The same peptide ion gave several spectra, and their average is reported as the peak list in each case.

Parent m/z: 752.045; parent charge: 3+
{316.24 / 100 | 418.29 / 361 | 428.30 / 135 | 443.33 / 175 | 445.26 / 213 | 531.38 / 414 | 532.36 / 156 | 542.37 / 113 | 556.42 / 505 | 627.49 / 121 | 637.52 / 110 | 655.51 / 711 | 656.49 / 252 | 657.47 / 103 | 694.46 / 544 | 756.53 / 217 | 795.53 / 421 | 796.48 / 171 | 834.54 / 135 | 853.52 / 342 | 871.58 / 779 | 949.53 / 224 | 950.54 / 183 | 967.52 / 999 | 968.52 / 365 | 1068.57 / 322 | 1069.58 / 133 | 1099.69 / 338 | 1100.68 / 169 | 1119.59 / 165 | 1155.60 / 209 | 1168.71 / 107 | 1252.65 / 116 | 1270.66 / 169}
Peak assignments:
m/z 418.29: y_3
m/z 531.38: y_4
m/z 694.46: y_5
m/z 795.53: y_6
m/z 967.52: y_8
m/z 1068.57: y_9
m/z 1155.60: y_10
m/z 1270.66: y_11
m/z 443.33: b_5
m/z 556.42: b_6
m/z 655.51: b_7
m/z 756.53: b_8
m/z 871.58: b_9
m/z 1099.69: b_11
m/z 834.54: y_7-H2O
m/z 949.53: y_8-H2O
m/z 1252.65: y_11-H2O
m/z 637.52: b_7-H2O
m/z 1168.71: b_12-H2O
m/z 627.49: a_7 or y_11-NH3(2+)
m/z 853.52: b_9-H2O or b_17-H2O(2+)
m/z 532.36: y_4 iso1
m/z 656.49: b_7 iso1
m/z 796.48: y_6 iso1
m/z 968.52: y_8 iso1
m/z 1069.58: y_9 iso1
m/z 1100.68: b_11 iso1
Candidate peptides:
- KGGSLLVTDLDSTN[Deamidated]GTYINER (prob. 0.99)
Mods: deamidation on N14 | Calculated monoisotopic mass: 2253.1125 Da | Residues the ladder does not order: K1-L5, N14-G15, N19-R21

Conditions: The specimen is from Zea mays. Tandem mass spectra were obtained by HCD. Fragment m/z values are accurate only to about 0.5.